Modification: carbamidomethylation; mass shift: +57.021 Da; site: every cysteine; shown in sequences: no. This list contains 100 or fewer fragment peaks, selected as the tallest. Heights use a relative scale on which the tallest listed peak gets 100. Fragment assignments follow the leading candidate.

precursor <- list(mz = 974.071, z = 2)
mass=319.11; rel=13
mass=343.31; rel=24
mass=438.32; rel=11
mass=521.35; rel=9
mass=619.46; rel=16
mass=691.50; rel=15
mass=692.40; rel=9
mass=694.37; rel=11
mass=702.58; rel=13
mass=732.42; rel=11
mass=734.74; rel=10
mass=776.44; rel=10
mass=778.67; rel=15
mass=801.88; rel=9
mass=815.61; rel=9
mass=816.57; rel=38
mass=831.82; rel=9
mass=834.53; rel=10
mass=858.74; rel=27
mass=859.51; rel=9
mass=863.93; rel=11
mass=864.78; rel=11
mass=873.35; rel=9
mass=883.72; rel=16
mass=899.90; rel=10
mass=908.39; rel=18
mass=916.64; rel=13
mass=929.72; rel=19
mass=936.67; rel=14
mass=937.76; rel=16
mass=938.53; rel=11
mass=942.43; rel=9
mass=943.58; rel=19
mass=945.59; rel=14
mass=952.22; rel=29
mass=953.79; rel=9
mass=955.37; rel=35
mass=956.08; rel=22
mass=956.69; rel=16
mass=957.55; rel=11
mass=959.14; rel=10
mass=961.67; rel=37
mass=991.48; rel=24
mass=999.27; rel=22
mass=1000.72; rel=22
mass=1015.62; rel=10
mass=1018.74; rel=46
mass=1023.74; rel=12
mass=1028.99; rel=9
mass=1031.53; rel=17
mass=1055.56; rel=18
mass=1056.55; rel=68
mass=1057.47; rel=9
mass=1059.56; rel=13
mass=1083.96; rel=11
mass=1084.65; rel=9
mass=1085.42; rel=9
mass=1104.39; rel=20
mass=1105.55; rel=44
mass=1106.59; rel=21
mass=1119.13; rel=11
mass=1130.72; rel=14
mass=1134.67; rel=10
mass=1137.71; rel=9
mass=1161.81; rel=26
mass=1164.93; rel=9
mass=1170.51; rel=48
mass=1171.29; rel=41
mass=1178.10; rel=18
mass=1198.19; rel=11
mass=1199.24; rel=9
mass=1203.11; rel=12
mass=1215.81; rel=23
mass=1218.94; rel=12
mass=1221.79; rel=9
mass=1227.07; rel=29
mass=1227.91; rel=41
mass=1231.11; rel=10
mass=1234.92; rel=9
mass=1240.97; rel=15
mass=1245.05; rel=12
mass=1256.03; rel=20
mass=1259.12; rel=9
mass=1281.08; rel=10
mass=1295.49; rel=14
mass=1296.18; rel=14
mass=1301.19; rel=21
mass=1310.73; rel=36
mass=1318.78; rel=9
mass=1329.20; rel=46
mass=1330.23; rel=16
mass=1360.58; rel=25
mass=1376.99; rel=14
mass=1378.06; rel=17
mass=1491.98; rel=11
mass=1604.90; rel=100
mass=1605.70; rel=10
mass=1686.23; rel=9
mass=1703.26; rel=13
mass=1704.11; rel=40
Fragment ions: 343.31 -> y3; 619.46 -> y5; 815.61 -> y7-H2O; 816.57 -> b7; 929.72 -> b8; 961.67 -> y8; 1000.72 -> y9-H2O; 1018.74 -> y9; 1215.81 -> b11; 1491.98 -> b13; 1604.90 -> b14; 1605.70 -> b14 13C; 1704.11 -> b15
ID: (carb)-QIFASLLLGQTLYIVPK (confidence 90%)
Theoretical neutral mass: 1946.1241 Da | Matched intensity: 22% | Protein: Surfactin synthase subunit 1 (srfAA, P27206) | Residues: 659-675 | Taxon: Bacillus subtilis

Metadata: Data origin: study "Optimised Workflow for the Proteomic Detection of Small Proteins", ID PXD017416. The analysed material came from Bacillus subtilis subsp. subtilis str. 168. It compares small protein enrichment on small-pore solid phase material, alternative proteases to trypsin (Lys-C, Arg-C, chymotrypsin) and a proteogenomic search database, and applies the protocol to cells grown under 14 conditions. Conditions of this sample: strain: 168 trp+; material: cells; extract: Lys-C digest; method: LTQ Orbitrap Elite, CID. Protein digestion was performed with trypsin. Peptides were fragmented with CID. Fragments were measured at unit resolution, so match them within 0.5 m/z.